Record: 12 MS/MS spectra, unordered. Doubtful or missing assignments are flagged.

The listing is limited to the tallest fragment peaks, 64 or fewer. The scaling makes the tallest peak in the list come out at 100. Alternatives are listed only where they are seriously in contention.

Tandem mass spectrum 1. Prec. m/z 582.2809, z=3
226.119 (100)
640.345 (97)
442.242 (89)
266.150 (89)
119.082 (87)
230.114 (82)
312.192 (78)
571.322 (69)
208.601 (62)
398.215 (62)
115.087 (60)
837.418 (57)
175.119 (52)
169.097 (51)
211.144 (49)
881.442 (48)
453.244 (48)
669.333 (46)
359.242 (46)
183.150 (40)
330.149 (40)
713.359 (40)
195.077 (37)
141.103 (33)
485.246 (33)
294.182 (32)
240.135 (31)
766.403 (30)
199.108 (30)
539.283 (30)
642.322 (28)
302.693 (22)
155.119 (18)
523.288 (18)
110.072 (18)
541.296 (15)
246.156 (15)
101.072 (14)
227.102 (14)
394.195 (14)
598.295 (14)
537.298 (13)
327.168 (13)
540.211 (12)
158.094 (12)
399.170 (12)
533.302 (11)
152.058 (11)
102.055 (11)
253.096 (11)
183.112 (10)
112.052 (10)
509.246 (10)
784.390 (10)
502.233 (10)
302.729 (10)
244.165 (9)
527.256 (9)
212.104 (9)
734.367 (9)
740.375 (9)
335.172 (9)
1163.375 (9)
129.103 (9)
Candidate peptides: {"TQPLTPQPAAAEPTS(+79.97)R": "fair, 65%", "TQPLTPQPAAAEPT(+79.97)SR": "speculative, 30%"}
Peak labels for the first candidate:
442.242	y4-H3PO4
230.114	b2
312.192	internal PLT
175.119	y1
881.442	y9-H3PO4
713.359	y7-H3PO4
294.182	internal PLT-H2O
240.135	internal PAA
766.403	b7
642.322	y6-H3PO4
523.288	b5-H2O
541.296	b5
101.072	imm Q
537.298	internal PLTPQ
327.168	b3
540.211	y4
158.094	y1-NH3
102.055	imm E
784.390	y8-H3PO4
212.104	b2-H2O

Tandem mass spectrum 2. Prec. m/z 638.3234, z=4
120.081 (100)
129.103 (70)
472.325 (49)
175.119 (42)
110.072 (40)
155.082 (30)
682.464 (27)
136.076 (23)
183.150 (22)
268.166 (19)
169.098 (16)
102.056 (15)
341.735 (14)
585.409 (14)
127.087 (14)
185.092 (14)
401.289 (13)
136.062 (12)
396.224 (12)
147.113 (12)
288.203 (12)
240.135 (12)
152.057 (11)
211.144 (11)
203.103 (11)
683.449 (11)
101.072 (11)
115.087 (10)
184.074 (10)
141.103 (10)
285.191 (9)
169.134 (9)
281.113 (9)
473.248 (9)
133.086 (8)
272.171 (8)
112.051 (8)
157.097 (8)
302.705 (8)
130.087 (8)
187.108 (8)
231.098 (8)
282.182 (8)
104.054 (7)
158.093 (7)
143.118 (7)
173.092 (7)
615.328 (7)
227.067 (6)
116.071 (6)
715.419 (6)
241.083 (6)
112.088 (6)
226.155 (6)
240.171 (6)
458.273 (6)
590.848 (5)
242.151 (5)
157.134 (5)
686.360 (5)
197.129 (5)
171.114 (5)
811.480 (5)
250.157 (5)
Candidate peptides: unassigned

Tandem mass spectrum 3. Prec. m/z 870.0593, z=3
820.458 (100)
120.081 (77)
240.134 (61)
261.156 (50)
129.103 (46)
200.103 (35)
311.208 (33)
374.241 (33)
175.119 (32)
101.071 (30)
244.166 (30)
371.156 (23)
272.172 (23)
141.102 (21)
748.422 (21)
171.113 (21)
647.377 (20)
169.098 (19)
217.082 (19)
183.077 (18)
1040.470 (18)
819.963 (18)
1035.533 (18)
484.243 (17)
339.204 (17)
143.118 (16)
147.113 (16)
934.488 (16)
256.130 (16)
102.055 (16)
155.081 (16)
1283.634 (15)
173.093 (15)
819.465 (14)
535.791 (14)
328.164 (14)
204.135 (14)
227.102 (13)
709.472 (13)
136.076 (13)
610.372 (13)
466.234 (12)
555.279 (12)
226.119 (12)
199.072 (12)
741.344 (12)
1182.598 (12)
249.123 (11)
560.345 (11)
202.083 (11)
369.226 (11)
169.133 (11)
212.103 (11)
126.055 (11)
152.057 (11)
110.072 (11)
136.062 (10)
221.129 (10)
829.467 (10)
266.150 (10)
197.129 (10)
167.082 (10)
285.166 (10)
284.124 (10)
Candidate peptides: {"ATES(+79.97)IAGESVANSEFTDATSSVIGGK": "fair, 65%", "ATESIAGESVANS(+79.97)EFTDATSSVIGGK": "speculative, 15%", "ATESIAGES(+79.97)VANSEFTDATSSVIGGK": "speculative, 10%", "AT(+79.97)ESIAGESVANSEFTDATSSVIGGK": "speculative, 10%"}
Peak labels for the first candidate:
120.081	imm F
261.156	y3
129.103	y1-H2O
374.241	y4
371.156	b4-H3PO4
748.422	y8
647.377	y7
1035.533	y11
484.243	b5-H3PO4
147.113	y1
934.488	y10
102.055	imm E
155.081	b2-H2O
173.093	b2
819.465	y9
204.135	y2
555.279	b6-H3PO4
741.344	b8-H3PO4
1182.598	y12
560.345	y6
284.124	b3-H2O

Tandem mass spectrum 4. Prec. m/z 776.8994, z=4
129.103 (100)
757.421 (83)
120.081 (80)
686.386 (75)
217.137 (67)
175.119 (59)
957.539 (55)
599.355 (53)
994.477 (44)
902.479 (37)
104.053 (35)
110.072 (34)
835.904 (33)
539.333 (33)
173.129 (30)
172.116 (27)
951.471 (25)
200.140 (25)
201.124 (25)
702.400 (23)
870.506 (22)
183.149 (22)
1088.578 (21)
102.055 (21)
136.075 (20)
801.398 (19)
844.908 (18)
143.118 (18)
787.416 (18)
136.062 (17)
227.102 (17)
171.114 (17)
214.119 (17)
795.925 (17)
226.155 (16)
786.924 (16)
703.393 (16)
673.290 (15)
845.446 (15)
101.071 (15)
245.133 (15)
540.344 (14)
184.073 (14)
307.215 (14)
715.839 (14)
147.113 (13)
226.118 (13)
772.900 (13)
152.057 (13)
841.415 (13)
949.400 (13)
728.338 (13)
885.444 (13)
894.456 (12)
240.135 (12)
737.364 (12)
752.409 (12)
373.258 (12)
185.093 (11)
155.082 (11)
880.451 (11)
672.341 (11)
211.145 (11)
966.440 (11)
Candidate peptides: no peptide assigned

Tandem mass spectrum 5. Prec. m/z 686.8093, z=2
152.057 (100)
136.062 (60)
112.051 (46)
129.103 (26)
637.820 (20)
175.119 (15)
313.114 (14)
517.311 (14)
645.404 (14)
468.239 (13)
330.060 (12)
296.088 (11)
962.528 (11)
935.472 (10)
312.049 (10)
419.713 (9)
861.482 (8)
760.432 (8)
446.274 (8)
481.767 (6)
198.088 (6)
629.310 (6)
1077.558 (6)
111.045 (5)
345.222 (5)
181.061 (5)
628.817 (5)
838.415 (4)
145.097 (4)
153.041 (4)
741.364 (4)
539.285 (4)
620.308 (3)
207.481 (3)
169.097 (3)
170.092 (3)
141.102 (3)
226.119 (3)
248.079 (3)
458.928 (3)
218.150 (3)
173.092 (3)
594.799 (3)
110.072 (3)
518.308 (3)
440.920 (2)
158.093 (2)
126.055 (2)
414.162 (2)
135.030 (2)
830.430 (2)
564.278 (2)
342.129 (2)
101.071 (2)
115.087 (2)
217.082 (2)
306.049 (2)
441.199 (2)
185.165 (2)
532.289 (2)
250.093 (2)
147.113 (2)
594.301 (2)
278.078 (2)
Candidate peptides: {"S(+79.97)QDTTDKATGIR": "firm, 99%"}
Peak labels:
637.820	precursor-H3PO4++
175.119	y1
313.114	b3-H3PO4
517.311	y5
645.404	y6
962.528	y9
861.482	y8
760.432	y7
446.274	y4
481.767	y9++
198.088	b2-H3PO4
1077.558	y10
345.222	y3
539.285	y10++
594.799	y11-NH3++
518.308	y5 M+1
158.093	y1-NH3
414.162	b4-H3PO4
101.071	imm Q
594.301	y11-H2O++

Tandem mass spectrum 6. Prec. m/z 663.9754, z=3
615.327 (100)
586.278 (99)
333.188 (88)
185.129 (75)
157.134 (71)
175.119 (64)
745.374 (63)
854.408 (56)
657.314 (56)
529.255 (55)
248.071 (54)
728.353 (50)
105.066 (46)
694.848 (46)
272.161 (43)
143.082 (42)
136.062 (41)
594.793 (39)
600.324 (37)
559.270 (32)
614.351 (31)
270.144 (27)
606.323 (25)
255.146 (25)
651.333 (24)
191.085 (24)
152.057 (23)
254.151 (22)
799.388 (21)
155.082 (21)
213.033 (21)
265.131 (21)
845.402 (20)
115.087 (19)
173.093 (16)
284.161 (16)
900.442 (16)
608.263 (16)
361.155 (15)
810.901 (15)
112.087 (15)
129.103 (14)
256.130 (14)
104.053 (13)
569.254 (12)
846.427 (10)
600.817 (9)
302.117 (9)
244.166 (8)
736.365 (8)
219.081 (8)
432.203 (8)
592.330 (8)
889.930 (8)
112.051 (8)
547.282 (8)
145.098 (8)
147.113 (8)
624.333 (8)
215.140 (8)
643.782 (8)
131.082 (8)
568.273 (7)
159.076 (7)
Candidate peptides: {"LASMTSLAGSGSRGS(+79.97)VDSAR": "speculative, 35%", "LASMTSLAGS(+79.97)GSRGSVDSAR": "speculative, 35%", "LASMTSLAGSGS(+79.97)RGSVDSAR": "speculative, 25%"}
Peak labels for the first candidate:
333.188	y3
185.129	b2
157.134	a2
175.119	y1
745.374	y16-H3PO4++
854.408	y18-H3PO4++
694.848	y15-H3PO4++
272.161	b3
594.793	y13-H3PO4++
559.270	y12-H3PO4++
651.333	y14-H3PO4++
191.085	internal SM-CO
254.151	b3-H2O
608.263	y12++
810.901	y17-H3PO4++
112.087	imm R-NH3
104.053	imm M
244.166	a3
219.081	internal SM
889.930	y19-H3PO4++
547.282	y5
643.782	y13++
131.082	internal AS-CO
159.076	internal AS

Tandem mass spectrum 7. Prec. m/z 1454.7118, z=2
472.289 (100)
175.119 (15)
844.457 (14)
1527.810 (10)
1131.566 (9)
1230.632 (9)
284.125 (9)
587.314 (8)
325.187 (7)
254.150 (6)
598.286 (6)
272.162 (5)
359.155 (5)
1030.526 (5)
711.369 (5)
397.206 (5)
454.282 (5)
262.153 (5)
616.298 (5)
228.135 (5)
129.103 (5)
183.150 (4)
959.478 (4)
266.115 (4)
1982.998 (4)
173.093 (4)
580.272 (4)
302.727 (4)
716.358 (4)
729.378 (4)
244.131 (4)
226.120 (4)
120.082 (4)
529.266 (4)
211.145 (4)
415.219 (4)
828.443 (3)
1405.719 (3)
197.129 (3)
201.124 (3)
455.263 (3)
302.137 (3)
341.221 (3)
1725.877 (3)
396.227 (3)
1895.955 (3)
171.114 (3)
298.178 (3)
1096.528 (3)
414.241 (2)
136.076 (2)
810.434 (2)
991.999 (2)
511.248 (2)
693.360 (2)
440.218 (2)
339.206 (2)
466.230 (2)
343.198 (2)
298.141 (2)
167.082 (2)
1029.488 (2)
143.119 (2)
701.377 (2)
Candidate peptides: {"GLTAADSLVSGLES(+79.97)PSIVTADKEDPLSR": "good, 90%", "GLTAADSLVS(+79.97)GLESPSIVTADKEDPLSR": "speculative, 5%"}
Peak labels for the first candidate:
472.289	y4
175.119	y1
844.457	y7
1527.810	y14
1131.566	y10
1230.632	y11
587.314	y5
325.187	b4-H2O
254.150	b3-H2O
598.286	b7-H2O
272.162	b3
359.155	internal TAAD
1030.526	y9
711.369	b8-H2O
454.282	y4-H2O
262.153	y2
616.298	b7
183.150	internal PL-CO
959.478	y8
1982.998	y19-H3PO4
173.093	internal TA
716.358	y6
729.378	b8
244.131	internal DK
529.266	b6
211.145	internal PL
415.219	internal DSLV
828.443	b9
1405.719	precursor-H3PO4++
201.124	internal SL
455.263	y4-NH3
1725.877	y16-H3PO4
396.227	b5-H2O
1895.955	y18-H3PO4
171.114	b2
298.178	internal PSI
414.241	b5
810.434	b9-H2O
991.999	y19-H3PO4++
511.248	b6-H2O
343.198	b4
143.119	a2
701.377	a8

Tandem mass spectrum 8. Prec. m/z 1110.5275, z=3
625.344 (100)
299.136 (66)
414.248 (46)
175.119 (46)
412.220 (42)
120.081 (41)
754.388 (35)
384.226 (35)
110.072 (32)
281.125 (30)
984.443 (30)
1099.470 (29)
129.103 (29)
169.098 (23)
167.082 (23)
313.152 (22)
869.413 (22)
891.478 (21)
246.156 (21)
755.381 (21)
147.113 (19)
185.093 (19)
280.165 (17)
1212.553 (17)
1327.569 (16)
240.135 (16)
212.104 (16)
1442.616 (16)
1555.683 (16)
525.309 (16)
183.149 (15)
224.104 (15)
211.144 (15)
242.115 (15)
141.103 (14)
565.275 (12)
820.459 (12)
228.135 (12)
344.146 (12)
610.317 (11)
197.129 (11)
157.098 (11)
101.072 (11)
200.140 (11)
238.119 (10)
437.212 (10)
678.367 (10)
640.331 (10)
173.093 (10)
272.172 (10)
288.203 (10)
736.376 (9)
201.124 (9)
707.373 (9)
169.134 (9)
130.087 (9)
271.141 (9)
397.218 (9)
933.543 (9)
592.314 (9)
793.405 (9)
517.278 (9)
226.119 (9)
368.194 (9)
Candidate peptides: unidentified

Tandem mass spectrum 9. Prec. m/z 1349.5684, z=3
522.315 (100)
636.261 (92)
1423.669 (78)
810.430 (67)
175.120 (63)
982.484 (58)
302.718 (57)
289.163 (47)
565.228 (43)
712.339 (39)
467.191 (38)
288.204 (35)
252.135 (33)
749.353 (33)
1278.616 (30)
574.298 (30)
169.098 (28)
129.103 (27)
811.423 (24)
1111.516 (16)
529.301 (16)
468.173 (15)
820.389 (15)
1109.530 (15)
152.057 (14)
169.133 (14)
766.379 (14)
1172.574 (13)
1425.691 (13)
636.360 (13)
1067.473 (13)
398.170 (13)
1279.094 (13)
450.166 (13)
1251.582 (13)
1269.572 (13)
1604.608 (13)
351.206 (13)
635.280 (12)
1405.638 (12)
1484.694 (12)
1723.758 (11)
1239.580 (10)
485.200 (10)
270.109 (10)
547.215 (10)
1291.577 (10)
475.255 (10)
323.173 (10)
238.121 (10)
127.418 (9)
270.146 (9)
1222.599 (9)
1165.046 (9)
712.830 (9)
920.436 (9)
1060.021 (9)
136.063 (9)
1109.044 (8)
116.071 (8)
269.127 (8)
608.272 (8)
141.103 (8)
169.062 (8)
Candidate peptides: none found

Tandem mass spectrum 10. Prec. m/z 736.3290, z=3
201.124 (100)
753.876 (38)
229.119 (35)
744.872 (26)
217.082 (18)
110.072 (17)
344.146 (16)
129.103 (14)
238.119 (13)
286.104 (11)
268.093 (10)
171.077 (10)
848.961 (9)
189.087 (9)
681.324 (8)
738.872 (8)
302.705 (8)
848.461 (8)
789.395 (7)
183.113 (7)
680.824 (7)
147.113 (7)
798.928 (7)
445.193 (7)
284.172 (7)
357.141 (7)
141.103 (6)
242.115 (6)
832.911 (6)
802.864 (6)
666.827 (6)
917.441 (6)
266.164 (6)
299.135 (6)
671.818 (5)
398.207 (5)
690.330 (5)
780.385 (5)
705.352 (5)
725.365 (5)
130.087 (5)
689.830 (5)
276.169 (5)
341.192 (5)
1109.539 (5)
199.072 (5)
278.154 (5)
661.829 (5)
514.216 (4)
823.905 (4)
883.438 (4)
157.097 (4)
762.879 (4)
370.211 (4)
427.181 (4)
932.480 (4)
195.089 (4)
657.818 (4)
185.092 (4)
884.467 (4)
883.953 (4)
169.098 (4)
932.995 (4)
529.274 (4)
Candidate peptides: {"DLDTSAPSGGVGGGRPSS(+79.97)STGHK": "tentative, 50%", "DLDTSAPSGGVGGGRPS(+79.97)SSTGHK": "tentative, 40%", "DLDTSAPSGGVGGGRPSSS(+79.97)TGHK": "speculative, 5%"}
Peak labels for the first candidate:
201.124	a2
753.876	y17-H3PO4++
229.119	b2
217.082	internal DT
110.072	imm H
344.146	b3
129.103	y1-H2O
171.077	internal TS-H2O
189.087	internal TS
789.395	y18-H3PO4++
147.113	y1
445.193	b4
284.172	y2
141.103	internal AP-CO
242.115	internal PSG
832.911	y19-H3PO4++
802.864	y17++
266.164	y2-H2O
299.135	internal PSGG
398.207	internal PSGGV
705.352	y16-H3PO4++
130.087	y1-NH3
341.192	y3
1109.539	y12-H3PO4
199.072	internal DT-H2O
661.829	y15-H3PO4++
514.216	b5-H2O
883.438	y20-H3PO4++
157.097	internal GV
427.181	b4-H2O
195.089	internal GH
185.092	internal PS
884.467	y20-H3PO4++ M+2
883.953	y20-H3PO4++ M+1
169.098	internal AP
529.274	y5

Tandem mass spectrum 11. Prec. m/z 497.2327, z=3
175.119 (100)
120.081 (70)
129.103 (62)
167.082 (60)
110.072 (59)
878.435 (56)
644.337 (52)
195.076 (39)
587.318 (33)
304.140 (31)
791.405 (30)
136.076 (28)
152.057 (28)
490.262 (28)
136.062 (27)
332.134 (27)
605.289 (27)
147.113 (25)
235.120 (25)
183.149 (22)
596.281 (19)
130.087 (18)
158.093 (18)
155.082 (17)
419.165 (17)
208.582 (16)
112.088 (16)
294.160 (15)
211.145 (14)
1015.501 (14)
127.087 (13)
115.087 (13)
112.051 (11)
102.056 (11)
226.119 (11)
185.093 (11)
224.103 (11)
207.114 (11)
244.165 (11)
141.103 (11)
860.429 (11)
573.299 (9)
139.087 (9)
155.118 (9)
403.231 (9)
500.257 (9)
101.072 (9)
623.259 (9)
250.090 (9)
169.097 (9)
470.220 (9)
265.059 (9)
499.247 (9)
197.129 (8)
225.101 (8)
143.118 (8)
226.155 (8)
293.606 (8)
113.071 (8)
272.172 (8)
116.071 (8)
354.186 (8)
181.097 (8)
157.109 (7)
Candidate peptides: {"IPS(+79.97)PHSFGPSLDR": "good, 95%"}
Peak labels:
175.119	y1
120.081	imm F
167.082	internal PS-H2O
110.072	imm H
878.435	y8
644.337	y6
587.318	y5
791.405	y7
490.262	y4
235.120	internal PH
183.149	a2
158.093	y1-NH3
155.082	internal GP
112.088	imm R-NH3
294.160	y5++
211.145	b2
1015.501	y9
127.087	internal GP-CO
185.093	internal PS
860.429	y8-H2O
403.231	y3
265.059	internal PS(+79.97)
499.247	y9-H2O++
225.101	internal HS
157.109	y1-H2O

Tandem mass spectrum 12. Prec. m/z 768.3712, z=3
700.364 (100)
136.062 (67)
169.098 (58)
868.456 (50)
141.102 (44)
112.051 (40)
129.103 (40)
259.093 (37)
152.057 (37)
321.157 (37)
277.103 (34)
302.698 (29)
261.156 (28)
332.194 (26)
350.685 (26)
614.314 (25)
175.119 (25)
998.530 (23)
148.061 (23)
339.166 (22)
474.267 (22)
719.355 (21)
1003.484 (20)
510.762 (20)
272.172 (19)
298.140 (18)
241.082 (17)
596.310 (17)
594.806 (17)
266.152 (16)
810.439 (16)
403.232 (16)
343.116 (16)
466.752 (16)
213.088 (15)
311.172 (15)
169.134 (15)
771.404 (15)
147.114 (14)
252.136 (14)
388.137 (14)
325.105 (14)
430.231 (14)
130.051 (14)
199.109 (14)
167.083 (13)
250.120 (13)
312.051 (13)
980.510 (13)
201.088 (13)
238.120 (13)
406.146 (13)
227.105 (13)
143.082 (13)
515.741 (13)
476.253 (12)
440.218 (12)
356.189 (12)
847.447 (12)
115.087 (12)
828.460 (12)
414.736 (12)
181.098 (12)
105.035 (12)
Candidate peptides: not identified

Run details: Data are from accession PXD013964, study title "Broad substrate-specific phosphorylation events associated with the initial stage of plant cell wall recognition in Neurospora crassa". Organism(s): Neurospora crassa. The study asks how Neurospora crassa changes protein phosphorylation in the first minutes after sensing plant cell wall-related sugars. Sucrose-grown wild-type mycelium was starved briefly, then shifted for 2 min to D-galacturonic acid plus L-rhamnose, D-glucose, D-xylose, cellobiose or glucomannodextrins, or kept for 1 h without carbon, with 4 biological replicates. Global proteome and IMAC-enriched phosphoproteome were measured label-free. For these measurements the instrument was Q Exactive.